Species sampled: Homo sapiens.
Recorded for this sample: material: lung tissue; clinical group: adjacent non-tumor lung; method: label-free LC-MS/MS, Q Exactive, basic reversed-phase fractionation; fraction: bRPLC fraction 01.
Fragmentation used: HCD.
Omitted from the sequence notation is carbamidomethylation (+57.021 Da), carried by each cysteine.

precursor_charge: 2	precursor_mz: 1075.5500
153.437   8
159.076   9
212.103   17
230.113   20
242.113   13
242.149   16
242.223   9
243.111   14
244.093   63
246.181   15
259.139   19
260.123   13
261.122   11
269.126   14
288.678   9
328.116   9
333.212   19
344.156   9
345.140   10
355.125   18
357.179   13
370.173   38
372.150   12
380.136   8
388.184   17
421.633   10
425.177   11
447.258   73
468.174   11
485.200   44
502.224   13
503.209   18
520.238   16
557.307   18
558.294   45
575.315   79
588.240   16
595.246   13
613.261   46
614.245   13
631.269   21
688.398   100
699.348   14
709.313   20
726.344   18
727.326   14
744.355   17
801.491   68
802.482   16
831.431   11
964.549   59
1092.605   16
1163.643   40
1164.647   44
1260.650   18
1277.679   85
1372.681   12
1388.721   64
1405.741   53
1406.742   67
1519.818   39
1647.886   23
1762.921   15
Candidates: {"TGTQDQIQNAQYLLQNSVK with an M+1 precursor": "fairly confident"}
Mods: none; Molecular formula: C91H149N27O33; Protein: Heterogeneous nuclear ribonucleoprotein K (HNRNPK, P61978)
Annotated peaks: b(2) = 159.076; internal TQ-H2O = 212.103; internal TQ = 230.113; b(3)-H2O = 242.113; internal QI = 242.149; internal QD = 244.093; y(2) = 246.181; b(3) = 260.123; y(3) = 333.212; internal TQD = 345.140; internal DQI = 357.179; b(4)-H2O = 370.173; internal QDQ = 372.150; b(4) = 388.184; y(4) = 447.258; b(5)-H2O = 485.200; b(5) = 503.209; y(5)-H2O = 557.307; y(5)-NH3 = 558.294; y(5) = 575.315; b(6)-H2O = 613.261; b(6)-NH3 = 614.245; b(6) = 631.269; y(6) = 688.398; b(7)-H2O = 726.344; b(7)-NH3 = 727.326; b(7) = 744.355; y(7) = 801.491; y(8) = 964.549; y(9) = 1092.605; y(10) = 1163.643; y(10) 13C = 1164.647; y(11)-NH3 = 1260.650; y(11) = 1277.679; y(12)-NH3 = 1388.721; y(12) = 1405.741; y(12) 13C = 1406.742